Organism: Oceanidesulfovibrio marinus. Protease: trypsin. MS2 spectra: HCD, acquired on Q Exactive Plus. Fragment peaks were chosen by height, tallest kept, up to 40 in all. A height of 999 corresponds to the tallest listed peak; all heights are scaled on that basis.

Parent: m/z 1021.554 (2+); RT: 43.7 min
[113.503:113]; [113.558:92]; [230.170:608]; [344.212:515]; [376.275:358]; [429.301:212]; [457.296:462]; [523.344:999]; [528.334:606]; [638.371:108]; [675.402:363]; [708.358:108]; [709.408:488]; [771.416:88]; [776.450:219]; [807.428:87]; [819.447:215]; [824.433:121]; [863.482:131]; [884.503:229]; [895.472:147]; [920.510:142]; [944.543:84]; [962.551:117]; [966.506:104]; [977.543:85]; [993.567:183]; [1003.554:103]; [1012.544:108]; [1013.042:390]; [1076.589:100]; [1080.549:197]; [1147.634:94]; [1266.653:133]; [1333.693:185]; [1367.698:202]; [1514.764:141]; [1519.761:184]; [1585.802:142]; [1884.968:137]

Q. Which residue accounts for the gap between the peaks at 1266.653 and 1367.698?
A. The gap amounts to 101.045; the matching residue is threonine (T) at residue mass 101.048.

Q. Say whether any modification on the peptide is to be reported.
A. Yes. Modification list: a TMT 6/10/11-plex tag on the N-terminus and a TMT 6/10/11-plex tag on K15.

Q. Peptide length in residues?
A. Residue count: 15.

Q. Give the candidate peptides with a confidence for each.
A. [+229.1629]-NIAFTSVNAADADFK[+229.1629]
Probability: 99%

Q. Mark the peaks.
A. 230.17 is whole tag, 344.21 is b1, 376.28 is y1, 429.30 is a2, 457.30 is b2, 523.34 is y2, 528.33 is b3, 638.37 is y3, 675.40 is b4, 709.41 is y4, 776.45 is b5, 824.43 is y5, 863.48 is b6, 895.47 is y6, 944.54 is b7-H2O, 962.55 is b7, 966.51 is y7, 1012.54 is precursor-H2O++, 1013.04 is precursor-NH3++, 1076.59 is b8, 1080.55 is y8, 1147.63 is b9, 1266.65 is y10, 1333.69 is b11, 1367.70 is y11, 1514.76 is y12, 1519.76 is b13, 1585.80 is y13